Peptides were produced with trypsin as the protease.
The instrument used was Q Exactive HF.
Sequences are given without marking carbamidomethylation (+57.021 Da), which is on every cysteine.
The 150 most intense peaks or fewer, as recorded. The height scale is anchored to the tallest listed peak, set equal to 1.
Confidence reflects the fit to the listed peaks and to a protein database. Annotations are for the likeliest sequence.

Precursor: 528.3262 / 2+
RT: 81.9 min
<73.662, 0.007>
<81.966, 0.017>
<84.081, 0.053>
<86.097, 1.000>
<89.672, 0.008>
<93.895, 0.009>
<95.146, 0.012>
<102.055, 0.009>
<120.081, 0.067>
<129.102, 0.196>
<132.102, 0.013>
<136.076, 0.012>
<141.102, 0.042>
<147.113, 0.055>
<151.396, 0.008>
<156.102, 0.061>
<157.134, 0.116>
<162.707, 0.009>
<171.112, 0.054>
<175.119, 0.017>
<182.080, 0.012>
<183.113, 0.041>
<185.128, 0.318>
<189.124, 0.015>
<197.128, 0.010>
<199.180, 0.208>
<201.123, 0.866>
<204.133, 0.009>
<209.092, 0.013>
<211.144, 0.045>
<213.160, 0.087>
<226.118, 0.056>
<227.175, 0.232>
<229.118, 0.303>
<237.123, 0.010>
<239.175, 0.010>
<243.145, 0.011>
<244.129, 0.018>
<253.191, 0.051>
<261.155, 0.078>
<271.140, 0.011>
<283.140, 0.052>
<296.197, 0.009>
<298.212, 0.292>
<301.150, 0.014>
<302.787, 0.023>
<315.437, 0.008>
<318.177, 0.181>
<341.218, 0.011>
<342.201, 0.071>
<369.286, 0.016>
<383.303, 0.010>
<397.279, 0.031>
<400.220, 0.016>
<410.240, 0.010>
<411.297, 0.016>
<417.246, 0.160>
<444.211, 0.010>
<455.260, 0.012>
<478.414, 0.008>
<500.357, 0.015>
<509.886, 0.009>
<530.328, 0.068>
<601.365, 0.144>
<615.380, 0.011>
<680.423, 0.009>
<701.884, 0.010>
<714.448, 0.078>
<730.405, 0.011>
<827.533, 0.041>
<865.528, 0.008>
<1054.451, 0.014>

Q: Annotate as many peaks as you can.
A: 84.08 imm K-NH3, 86.10 imm L/I, 129.10 y1-H2O, 147.11 y1, 157.13 int IA-CO, 185.13 int IA, 199.18 int II-CO, 201.12 a2, 213.16 int LV, 227.18 int II, 229.12 b2, 243.15 y2-H2O, 244.13 y2-NH3, 261.16 y2, 271.14 int VGN, 298.21 int IIA, 301.15 y3-NH3, 318.18 y3, 341.22 int ALVG, 342.20 b3, 397.28 int IALV, 400.22 y4-NH3, 411.30 int IIIA, 417.25 y4, 530.33 y5, 601.37 y6, 714.45 y7, 827.53 y8

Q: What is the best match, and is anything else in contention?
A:
1. DIIIALVGNK, 99%

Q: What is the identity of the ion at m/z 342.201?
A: Ion b3 is the peak at m/z 342.201: the first 3 residues (DII), charge 1+.